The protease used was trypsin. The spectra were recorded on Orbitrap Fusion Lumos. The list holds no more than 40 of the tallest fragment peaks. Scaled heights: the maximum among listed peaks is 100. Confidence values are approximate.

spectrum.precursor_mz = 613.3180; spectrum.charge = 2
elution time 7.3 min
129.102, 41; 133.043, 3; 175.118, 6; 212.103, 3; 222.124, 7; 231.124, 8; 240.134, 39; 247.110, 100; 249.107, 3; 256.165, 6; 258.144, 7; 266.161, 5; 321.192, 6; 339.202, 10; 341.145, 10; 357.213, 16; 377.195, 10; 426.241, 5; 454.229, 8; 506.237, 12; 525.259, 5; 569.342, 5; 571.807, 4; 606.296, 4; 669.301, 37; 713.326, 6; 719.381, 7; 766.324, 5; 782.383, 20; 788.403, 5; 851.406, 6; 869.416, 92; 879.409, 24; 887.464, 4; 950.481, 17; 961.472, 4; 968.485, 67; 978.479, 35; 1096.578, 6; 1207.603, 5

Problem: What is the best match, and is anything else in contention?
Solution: EKVSIYEAMR, 99%

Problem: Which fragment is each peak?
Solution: y1 at 175.12, b2-H2O at 240.13, b2 at 258.14, b3-H2O at 339.20, b3 at 357.21, y3 at 377.20, y4 at 506.24, y5 at 669.30, y6 at 782.38, y7-H2O at 851.41, y7 at 869.42, y8-H2O at 950.48, y8 at 968.49, y9 at 1096.58

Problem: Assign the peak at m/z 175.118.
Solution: What appears at m/z 175.118 is y1, namely the last residue (R), charge 1+.

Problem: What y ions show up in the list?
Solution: y1, y3, y4, y5, y6, y7, y8 and y9.